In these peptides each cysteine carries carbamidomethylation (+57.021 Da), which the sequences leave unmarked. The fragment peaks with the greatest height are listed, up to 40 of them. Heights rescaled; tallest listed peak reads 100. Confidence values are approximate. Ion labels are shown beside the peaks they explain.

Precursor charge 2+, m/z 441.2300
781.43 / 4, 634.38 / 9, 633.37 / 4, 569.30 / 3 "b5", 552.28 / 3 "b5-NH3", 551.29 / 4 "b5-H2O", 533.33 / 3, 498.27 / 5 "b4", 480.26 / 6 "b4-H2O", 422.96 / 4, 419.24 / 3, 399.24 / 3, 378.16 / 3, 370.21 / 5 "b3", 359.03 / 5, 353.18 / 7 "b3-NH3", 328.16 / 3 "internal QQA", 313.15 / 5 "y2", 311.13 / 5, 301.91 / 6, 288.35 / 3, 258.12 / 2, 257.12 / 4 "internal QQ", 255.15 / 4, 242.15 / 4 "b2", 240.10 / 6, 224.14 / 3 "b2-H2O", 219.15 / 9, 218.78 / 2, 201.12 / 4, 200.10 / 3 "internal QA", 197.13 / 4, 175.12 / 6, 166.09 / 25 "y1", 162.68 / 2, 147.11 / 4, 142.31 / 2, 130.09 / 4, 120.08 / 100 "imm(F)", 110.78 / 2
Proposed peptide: QIQQAFF
Probability correct: 98%
Not ruled out: n/a
Chemical formula: C42H60N10O11 | Theoretical neutral mass: 880.4443 Da | Precursor error: +1.3 ppm | Matched intensity: 64% | Backbone bonds with an ion: 5 of 6 | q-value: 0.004

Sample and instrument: Cleaved with trypsin. MS2 spectra: HCD, acquired on Q Exactive.